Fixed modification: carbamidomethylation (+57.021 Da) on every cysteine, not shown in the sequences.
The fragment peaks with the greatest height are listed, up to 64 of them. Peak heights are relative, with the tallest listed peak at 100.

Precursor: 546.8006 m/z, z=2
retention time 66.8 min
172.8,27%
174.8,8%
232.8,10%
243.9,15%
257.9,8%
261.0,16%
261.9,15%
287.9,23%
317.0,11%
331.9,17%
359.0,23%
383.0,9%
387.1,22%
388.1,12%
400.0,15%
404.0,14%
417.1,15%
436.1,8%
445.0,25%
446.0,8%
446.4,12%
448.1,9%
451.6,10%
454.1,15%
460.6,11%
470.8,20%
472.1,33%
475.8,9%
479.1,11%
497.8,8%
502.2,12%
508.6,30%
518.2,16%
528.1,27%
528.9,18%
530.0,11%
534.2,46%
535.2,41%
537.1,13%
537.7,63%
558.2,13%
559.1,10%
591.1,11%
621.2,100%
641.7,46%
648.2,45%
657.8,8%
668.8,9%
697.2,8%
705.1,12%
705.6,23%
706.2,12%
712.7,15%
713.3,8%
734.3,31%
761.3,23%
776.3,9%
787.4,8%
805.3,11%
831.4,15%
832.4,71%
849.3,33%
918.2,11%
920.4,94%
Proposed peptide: TAADLSFVIR
Match confidence: highly likely, 85%
Lower-ranked matches: another sequence or form, less likely, 15%
PTMs: none | Elemental formula: C49H81N13O15 | Theoretical neutral mass: 1091.5975 Da | Cleavages seen: 8 of 9 | Measured neutral mass: 1091.587 Da
What each peak is: 174.8 y1 +R, 287.9 y2 +I, 387.1 y3 +V, 534.2 y4 +F, 621.2 y5 +S, 734.3 y6 +L, 849.3 y7 +D, 920.4 y8 +A, 460.6 y8 2+, 172.8 b2 +TA, 243.9 b3 +A, 359.0 b4 +D, 472.1 b5 +L, 805.3 b8 +SFV, 831.4 y7-H2O, 454.1 b5-H2O, 537.7 precursor-H2O 2+

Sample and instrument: Sample organism: Rhizobium cf. leguminosarum. The study examines how Rhizobium leguminosarum metabolises sulfoquinovose by comparing whole-cell proteomes of cultures grown with and without sulfoquinovose. Five biological replicates per growth condition were analysed by label-free quantification. Recorded for this sample: material: whole cell lysate; treatment: sulfoquinovose. Proteolysis was carried out with trypsin. These are CID spectra acquired on LTQ Orbitrap Elite. Fragment tolerance: 0.5 m/z.